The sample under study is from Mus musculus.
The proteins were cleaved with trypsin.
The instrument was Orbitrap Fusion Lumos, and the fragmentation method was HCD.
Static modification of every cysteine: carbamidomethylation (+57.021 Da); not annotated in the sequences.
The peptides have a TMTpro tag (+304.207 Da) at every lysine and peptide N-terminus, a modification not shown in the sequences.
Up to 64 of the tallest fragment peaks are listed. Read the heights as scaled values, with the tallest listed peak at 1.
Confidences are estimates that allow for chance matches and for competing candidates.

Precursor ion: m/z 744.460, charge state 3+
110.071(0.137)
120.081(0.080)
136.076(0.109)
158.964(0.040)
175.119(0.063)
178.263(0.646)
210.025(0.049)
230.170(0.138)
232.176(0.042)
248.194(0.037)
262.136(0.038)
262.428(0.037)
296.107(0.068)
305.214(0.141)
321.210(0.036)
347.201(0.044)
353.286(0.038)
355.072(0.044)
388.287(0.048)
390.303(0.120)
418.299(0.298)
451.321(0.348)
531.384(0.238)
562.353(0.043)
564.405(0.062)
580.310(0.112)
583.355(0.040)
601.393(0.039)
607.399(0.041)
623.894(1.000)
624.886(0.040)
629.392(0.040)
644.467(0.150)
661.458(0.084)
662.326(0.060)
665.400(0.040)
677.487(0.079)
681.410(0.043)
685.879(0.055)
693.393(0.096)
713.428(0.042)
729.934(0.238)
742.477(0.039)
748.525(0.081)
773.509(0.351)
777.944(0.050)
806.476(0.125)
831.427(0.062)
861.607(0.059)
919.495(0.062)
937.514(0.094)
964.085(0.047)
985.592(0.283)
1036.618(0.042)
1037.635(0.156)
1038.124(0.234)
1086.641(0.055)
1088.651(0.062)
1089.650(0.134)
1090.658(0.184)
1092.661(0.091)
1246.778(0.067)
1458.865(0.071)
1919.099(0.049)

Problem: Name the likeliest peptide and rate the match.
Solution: LILEPN(deam)NRDIALLK (0.99)

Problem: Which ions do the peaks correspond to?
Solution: 305.214 tag ion; 390.303 a(1); 418.299 b(1); 451.321 y(1); 531.384 b(2); 564.405 y(2); 623.894 y(8)(2+); 644.467 b(3); 677.487 y(3); 681.410 y(9)(2+); 685.879 b(9)(2+); 729.934 y(10)(2+); 748.525 y(4); 773.509 b(4); 777.944 b(11)(2+); 861.607 y(5); 985.592 b(6); 1246.778 y(8); 1458.865 y(10)

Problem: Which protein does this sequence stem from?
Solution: Plasminogen (Plg, P20918), residues 659 to 672.

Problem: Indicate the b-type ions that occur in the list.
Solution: b1, b2, b3, b4, b6, b9 and b11.

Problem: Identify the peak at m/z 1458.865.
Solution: The ion y(10) gives the peak at m/z 1458.865; it corresponds to the last 10 residues (PNNRDIALLK), charge 1+.

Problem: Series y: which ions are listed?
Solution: y1, y2, y3, y4, y5, y8, y9 and y10.